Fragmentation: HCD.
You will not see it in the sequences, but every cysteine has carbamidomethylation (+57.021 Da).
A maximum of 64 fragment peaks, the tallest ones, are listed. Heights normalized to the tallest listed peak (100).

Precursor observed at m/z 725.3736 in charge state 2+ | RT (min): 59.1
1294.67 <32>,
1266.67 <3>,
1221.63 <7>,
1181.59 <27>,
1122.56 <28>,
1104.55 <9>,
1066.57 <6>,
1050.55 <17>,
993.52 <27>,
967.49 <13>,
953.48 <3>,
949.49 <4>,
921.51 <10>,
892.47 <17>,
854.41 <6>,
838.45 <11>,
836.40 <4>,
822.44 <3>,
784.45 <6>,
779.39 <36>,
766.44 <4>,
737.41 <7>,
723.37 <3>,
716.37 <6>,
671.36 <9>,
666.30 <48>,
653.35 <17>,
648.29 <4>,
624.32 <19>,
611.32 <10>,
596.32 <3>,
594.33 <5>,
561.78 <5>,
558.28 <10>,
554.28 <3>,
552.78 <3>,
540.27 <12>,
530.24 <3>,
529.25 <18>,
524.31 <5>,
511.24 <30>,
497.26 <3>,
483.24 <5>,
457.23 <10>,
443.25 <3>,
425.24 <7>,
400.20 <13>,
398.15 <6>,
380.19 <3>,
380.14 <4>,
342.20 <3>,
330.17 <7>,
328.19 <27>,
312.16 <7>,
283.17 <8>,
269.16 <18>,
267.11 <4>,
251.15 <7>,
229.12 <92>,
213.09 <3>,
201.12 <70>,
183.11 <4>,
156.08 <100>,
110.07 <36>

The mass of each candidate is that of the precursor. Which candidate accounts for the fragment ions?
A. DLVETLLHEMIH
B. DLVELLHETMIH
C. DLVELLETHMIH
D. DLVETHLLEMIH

Select A (DLVETLLHEMIH).

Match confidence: 0.99
Fragment annotation:
y1 156.08
y2 269.16
y3 400.20
y4 529.25
y5 666.30
y6 779.39
y7 892.47
y8 993.52
y8^2 497.26
y9 1122.56
y9^2 561.78
y10 1221.63
y10^2 611.32
b2 229.12
b3 328.19
b4 457.23
b5 558.28
b6 671.36
b7 784.45
b8 921.51
b9 1050.55
b10 1181.59
b11 1294.67
y2-H2O 251.15
y4-H2O 511.24
y5-H2O 648.29
y9-H2O 1104.55
y9-H2O^2 552.78
b5-H2O 540.27
b6-H2O 653.35
b7-H2O 766.44
a2 201.12
a11 1266.67
precursor-H2O^2 716.37
int. HE 267.11
int. VET-H2O 312.16
int. VET 330.17
int. LVE 342.20
int. HEM-H2O 380.14
int. LHE 380.19
int. HEM 398.15
int. LVET 443.25
Imm-H 110.07